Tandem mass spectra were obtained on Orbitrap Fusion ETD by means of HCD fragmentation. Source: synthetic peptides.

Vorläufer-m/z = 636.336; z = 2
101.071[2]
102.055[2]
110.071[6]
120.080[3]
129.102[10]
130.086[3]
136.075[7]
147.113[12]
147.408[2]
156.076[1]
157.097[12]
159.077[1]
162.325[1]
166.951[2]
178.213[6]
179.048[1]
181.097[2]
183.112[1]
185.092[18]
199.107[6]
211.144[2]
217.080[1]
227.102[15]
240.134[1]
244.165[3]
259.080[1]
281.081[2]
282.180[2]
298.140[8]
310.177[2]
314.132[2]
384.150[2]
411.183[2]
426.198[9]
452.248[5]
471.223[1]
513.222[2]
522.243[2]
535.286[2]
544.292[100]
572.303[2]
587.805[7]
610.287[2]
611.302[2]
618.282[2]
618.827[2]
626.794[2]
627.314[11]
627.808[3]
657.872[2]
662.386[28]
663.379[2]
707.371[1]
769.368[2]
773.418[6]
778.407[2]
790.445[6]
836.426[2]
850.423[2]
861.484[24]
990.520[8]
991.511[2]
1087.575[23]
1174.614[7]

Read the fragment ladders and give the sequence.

The uncharged mass of the precursor at m/z 636.336 (2+) is 1270.657 Da.

y series (read from the C-terminus; start 19.018, water plus a proton):
y1 147.113: +128.095 = K
y2 310.177: +163.064 = Y
y4 452.248: +142.071 = a mass that would fit A + A
y6 662.386: +210.138 = a mass that would fit L/I + P
y7 790.445: +128.059 = Q
y8 861.484: +71.039 = A
y9 990.520: +129.036 = E
y10 1087.575: +97.055 = P
y11 1174.614: +87.039 = S
From the last y ion up to MH+: 97.05 = P

b series from the N-terminal end, starting value H+ (1.007):
b2 185.092: +184.085 = a mass that would fit P + S
b4 411.183: +226.091 = a mass that would fit E + P
b6 610.287: +199.104 = a mass that would fit A + Q

The steps fix PSPEAQ{210.138}{142.071}YK, where a mass stands for residues that they leave open.

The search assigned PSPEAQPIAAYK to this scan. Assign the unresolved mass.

210.138 Da is PI, whose residues add up to 210.137.
142.071 Da is AA, whose residues add up to 142.074.
Peptide mass: 1270.656 Da (calculated).

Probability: 99%
Peak labels: 147.113 y1 | 310.177 y2 | 452.248 y4 | 662.386 y6 | 790.445 y7 | 861.484 y8 | 990.520 y9 | 1087.575 y10 | 544.292 y10^2 | 1174.614 y11 | 587.805 y11^2 | 185.092 b2 | 411.183 b4 | 610.287 b6 | 129.102 y1-H2O | 130.086 y1-NH3 | 773.418 y7-NH3 | 535.286 y10-H2O^2 | 157.097 a2 | 627.808 prec-NH3^2 | 199.107 int PE-CO | 211.144 int PI | 227.102 int PE | 282.180 int PIA | 298.140 int PEA | 314.132 int SPE | 426.198 int PEAQ | 101.071 immonium Q | 102.055 immonium E | 136.075 immonium Y | 663.379 y6 isotope | 991.511 y9 isotope